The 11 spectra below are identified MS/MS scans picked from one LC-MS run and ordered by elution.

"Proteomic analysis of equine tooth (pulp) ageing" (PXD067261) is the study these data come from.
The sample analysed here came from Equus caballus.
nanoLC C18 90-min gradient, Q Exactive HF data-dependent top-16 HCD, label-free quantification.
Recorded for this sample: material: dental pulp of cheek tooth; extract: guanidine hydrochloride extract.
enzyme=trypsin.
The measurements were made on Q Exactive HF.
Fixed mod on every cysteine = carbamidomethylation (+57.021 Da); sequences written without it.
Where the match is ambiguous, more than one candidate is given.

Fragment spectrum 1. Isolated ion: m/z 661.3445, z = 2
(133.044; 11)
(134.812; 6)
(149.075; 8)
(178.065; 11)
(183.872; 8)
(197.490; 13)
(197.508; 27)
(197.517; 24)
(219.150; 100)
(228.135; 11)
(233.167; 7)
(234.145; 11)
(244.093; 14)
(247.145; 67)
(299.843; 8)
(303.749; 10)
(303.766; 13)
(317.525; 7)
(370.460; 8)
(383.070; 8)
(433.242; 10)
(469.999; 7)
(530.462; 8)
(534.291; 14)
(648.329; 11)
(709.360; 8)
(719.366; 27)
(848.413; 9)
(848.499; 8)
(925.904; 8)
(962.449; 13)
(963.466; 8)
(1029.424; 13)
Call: VFLNEANTAQSK (confidence 0.99)
Ion assignments: {"234.15": "y2", "433.24": "y4", "534.29": "y5", "648.33": "y6", "719.37": "y7", "848.41": "y8", "962.45": "y9", "247.15": "b2", "219.15": "a2", "228.14": "int. LN", "244.09": "int. NE"}

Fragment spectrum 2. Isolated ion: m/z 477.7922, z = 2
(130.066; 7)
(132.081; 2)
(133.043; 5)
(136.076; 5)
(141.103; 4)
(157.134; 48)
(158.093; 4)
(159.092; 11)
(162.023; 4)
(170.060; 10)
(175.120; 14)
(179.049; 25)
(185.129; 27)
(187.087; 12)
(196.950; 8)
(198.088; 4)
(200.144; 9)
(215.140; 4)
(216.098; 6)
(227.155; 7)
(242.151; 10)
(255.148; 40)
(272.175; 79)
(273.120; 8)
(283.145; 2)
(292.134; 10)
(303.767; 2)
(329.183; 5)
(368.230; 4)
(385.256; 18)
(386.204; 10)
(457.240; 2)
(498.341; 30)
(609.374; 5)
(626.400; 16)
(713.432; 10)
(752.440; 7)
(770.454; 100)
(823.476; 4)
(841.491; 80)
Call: IAGSQLLPR (confidence 0.99)
Ion assignments: {"175.12": "y1", "272.18": "y2", "385.26": "y3", "498.34": "y4", "626.40": "y5", "713.43": "y6", "770.45": "y7", "841.49": "y8", "185.13": "b2", "242.15": "b3", "329.18": "b4", "457.24": "b5", "158.09": "y1-NH3", "255.15": "y2-NH3", "368.23": "y3-NH3", "609.37": "y5-NH3", "752.44": "y7-H2O", "823.48": "y8-H2O", "157.13": "a2", "198.09": "int. SQ-H2O", "216.10": "int. SQ", "273.12": "int. GSQ", "386.20": "int. GSQL"}

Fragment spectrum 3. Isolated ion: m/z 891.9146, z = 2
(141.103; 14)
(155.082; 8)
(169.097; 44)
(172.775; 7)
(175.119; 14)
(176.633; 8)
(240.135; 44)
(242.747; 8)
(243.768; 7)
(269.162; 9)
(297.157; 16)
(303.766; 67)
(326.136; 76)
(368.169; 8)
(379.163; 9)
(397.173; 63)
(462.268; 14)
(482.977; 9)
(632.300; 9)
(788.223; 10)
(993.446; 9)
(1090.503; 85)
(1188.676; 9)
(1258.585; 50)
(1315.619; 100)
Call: [+42.0106]-ADPAAGPAPSEGEESTVR (confidence 0.90)
Ion assignments: {"175.12": "y1", "462.27": "y4", "993.45": "y9", "1090.50": "y10", "1258.59": "y12", "1315.62": "y13", "326.14": "b3", "397.17": "b4", "379.16": "b4-H2O", "141.10": "int. PA-CO", "155.08": "int. GP", "169.10": "int. PA", "240.14": "int. PAA", "297.16": "int. PAAG"}

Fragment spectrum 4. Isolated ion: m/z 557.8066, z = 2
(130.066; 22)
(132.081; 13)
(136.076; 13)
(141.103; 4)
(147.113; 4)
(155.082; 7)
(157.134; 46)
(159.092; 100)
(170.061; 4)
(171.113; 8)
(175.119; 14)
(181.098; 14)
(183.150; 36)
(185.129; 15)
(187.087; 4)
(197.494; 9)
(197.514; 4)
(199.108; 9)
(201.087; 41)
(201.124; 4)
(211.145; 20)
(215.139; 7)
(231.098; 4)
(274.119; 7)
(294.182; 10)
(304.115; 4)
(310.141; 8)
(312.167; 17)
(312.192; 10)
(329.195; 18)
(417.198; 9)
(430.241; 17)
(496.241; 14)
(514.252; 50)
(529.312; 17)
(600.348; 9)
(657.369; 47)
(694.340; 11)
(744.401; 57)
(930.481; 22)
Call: ALWSGAVTPGR (confidence 0.99)
Ion assignments: {"175.12": "y1", "329.20": "y3", "430.24": "y4", "529.31": "y5", "600.35": "y6", "657.37": "y7", "744.40": "y8", "930.48": "y9", "185.13": "b2", "312.17": "y3-NH3", "157.13": "a2", "155.08": "int. PG", "171.11": "int. AV", "181.10": "int. TP-H2O", "199.11": "int. TP", "201.12": "int. VT", "274.12": "int. WS", "159.09": "W immonium"}

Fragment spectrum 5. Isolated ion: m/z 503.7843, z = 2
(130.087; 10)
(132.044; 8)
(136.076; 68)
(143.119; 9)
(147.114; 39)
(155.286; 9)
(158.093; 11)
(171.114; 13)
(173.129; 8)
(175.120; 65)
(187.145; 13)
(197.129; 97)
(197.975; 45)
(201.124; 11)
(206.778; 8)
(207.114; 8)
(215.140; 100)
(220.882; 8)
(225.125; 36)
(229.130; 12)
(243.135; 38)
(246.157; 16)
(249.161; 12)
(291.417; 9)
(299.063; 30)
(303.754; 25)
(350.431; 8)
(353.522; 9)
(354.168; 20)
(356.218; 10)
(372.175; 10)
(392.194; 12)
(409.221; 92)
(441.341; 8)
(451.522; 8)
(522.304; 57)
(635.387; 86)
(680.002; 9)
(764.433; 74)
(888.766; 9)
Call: ELELIYAR (confidence 0.99)
Ion assignments: {"175.12": "y1", "246.16": "y2", "409.22": "y3", "522.30": "y4", "635.39": "y5", "764.43": "y6", "243.14": "b2", "372.18": "b3", "158.09": "y1-NH3", "229.13": "y2-NH3", "392.19": "y3-NH3", "225.13": "b2-H2O", "354.17": "b3-H2O", "215.14": "a2", "356.22": "int. LEL", "136.08": "Y immonium"}

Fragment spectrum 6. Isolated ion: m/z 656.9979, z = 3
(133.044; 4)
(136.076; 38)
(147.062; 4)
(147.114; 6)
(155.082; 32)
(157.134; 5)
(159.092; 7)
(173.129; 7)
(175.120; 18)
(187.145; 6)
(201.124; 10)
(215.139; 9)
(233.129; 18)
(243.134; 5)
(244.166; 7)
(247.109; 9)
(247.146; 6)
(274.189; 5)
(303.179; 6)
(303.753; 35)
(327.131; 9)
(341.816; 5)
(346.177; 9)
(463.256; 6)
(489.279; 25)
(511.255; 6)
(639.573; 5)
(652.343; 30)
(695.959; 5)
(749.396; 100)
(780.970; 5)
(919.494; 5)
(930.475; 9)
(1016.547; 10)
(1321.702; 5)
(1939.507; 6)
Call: YTVVMETEPGLPYSQVR (confidence 0.99)
Ion assignments: {"175.12": "y1", "274.19": "y2", "489.28": "y4", "652.34": "y5", "749.40": "y6", "919.49": "y8", "1016.55": "y9", "463.26": "b4", "247.11": "b2-H2O", "346.18": "b3-H2O", "155.08": "int. PG", "173.13": "int. TV-CO", "201.12": "int. TV", "136.08": "Y immonium"}

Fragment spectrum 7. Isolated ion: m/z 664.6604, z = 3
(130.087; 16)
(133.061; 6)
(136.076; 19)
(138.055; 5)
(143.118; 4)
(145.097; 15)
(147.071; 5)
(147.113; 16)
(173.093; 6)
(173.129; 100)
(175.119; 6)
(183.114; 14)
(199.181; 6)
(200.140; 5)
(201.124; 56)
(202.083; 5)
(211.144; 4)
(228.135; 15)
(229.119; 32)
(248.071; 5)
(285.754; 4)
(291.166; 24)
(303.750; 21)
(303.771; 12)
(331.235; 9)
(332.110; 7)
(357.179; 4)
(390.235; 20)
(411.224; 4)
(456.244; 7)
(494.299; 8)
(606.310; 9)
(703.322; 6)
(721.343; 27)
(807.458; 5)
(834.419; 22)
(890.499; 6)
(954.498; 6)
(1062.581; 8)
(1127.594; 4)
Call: VELNISCDNLLDTDVGSK (confidence 0.90)
Ion assignments: {"147.11": "y1", "291.17": "y3", "390.24": "y4", "606.31": "y6", "721.34": "y7", "834.42": "y8", "229.12": "b2", "456.24": "b4", "130.09": "y1-NH3", "703.32": "y7-H2O", "201.12": "a2", "200.14": "int. LN-CO", "228.14": "int. LN", "248.07": "int. SC", "332.11": "int. DTD", "357.18": "int. ELN"}
Looks chimeric with: TVTAM[+15.9949]DVVYALK (2+, m/z 663.85): y3 331.24, y4 494.30, y7 807.46, y8 954.50

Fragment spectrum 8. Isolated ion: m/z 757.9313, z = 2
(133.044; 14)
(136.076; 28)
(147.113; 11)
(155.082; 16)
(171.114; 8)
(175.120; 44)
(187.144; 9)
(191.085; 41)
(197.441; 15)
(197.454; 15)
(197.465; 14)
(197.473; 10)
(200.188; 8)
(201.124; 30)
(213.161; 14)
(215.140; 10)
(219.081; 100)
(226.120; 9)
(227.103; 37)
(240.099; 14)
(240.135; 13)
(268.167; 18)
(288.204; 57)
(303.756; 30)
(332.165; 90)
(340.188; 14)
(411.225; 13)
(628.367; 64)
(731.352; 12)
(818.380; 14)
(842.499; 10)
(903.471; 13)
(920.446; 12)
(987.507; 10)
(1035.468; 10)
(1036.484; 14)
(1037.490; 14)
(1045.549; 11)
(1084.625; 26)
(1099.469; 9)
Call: M[+15.9949]ALVLETLPEIAAK (confidence 0.90)
Ion assignments: {"147.11": "y1", "628.37": "y6", "842.50": "y8", "1084.63": "y10", "219.08": "b2", "332.17": "b3", "201.12": "y2-NH3", "155.08": "b2-CH4SO", "268.17": "b3-CH4SO", "191.09": "a2", "187.14": "int. TL-CO", "213.16": "int. LV", "215.14": "int. TL", "227.10": "int. PE", "340.19": "int. LPE", "411.23": "int. PEIA"}

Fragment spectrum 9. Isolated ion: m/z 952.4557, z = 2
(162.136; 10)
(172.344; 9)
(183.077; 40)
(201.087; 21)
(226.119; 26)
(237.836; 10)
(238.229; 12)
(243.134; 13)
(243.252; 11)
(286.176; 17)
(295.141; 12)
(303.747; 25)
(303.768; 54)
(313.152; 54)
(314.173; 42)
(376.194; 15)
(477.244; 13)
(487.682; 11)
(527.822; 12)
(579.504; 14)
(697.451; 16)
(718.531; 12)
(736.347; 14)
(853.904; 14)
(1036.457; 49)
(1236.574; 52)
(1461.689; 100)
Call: [+42.0106]-SALEPQSINWQMTSNR (confidence 0.99)
Ion assignments: {"376.19": "y3", "477.24": "y4", "736.35": "y6", "1036.46": "y8", "1236.57": "y10", "1461.69": "y12", "201.09": "b2", "314.17": "b3", "183.08": "b2-H2O", "286.18": "a3", "226.12": "int. PQ", "243.13": "int. LE", "295.14": "int. PQS-H2O", "313.15": "int. PQS"}

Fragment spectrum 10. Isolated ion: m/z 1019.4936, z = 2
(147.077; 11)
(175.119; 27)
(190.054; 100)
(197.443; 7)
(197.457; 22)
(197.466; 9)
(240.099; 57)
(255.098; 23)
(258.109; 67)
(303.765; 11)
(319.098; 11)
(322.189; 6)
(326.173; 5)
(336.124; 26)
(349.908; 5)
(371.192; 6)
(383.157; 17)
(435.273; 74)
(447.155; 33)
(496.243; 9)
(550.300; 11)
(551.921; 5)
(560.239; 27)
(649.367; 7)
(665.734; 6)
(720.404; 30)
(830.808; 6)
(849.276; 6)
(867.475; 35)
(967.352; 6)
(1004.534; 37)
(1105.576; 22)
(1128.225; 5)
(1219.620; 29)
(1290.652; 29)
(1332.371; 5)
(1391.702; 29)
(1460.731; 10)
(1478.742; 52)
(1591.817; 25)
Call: [+42.0106]-M[+15.9949]EQLSTANTHFAVDLFR (confidence 0.99)
Ion assignments: {"175.12": "y1", "322.19": "y2", "435.27": "y3", "550.30": "y4", "649.37": "y5", "720.40": "y6", "867.48": "y7", "1004.53": "y8", "1105.58": "y9", "1219.62": "y10", "1290.65": "y11", "1391.70": "y12", "1478.74": "y13", "1591.82": "y14", "190.05": "b1", "319.10": "b2", "447.16": "b3", "560.24": "b4", "1460.73": "y13-H2O", "255.10": "b2-CH4SO", "383.16": "b3-CH4SO", "496.24": "b4-CH4SO", "240.10": "int. EQ-H2O", "258.11": "int. EQ", "371.19": "int. EQL"}

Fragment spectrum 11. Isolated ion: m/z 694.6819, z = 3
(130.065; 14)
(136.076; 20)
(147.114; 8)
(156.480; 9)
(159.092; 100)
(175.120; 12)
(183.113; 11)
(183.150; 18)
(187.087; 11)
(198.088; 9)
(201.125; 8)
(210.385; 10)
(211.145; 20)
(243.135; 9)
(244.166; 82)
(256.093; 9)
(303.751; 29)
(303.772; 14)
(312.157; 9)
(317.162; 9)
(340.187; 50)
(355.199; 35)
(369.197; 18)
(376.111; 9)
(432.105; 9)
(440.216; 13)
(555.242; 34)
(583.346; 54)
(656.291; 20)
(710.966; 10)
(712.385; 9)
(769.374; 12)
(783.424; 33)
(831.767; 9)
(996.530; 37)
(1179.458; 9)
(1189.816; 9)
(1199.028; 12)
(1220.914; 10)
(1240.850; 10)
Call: TPDNIDIWMGGVAEPLEPK (confidence 0.90)
Ion assignments: {"147.11": "y1", "244.17": "y2", "583.35": "y5", "712.39": "y6", "783.42": "y7", "996.53": "y10", "656.29": "b6", "769.37": "b7", "355.20": "y3-H2O", "183.15": "int. PL-CO", "211.15": "int. PL", "243.14": "int. LE", "340.19": "int. EPL", "440.22": "int. PDNI", "555.24": "int. PDNID", "159.09": "W immonium"}